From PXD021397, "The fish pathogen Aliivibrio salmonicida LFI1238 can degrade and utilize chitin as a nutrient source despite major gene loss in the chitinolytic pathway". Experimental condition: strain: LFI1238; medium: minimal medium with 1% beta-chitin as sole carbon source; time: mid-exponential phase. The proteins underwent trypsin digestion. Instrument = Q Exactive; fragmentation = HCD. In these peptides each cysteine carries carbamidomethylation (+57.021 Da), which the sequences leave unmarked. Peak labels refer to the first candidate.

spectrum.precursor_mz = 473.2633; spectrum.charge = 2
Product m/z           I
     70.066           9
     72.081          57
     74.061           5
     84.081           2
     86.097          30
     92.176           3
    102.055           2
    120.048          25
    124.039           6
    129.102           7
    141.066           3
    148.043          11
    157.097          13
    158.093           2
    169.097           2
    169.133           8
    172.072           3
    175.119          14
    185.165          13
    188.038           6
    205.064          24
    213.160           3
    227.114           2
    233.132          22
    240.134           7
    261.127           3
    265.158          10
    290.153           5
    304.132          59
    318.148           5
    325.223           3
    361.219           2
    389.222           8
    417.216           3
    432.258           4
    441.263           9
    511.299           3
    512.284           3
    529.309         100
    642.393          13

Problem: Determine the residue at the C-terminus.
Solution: Residue: arginine (R).

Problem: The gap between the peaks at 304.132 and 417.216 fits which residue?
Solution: Here the gap is 113.084, a match for leucine or isoleucine (L/I) with its residue mass of 113.084.

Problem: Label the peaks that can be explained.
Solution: 175.119 (y1 +R); 361.219 (y3 +SV); 432.258 (y4 +A); 529.309 (y5 +P); 265.158 (y5^2+); 642.393 (y6 +I); 157.097 (b2 +VG); 304.132 (b3 +M(ox)); 417.216 (b4 +I); 158.093 (y1-NH3); 511.299 (y5-H2O); 512.284 (y5-NH3); 240.134 (b3-CH4SO); 129.102 (a2); 389.222 (a4); 441.263 (precursor-CH4SO^2+); 169.097 (internal PA); 205.064 (internal GM(ox)); 233.132 (internal M(ox)I-CO); 261.127 (internal M(ox)I); 318.148 (internal GM(ox)I); 70.066 (P immonium); 72.081 (V immonium); 86.097 (L/I immonium)

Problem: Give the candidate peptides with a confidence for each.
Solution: VGM(ox)IPASVR, 99%

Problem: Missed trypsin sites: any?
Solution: It has none.

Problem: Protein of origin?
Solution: Alanine dehydrogenase (aladh, B6ENN0), residues 16 to 24.

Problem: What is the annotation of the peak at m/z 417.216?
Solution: m/z 417.216 = b4; the first 4 residues (VGMI), charge 1+.

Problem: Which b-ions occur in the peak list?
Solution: b2, b3 and b4.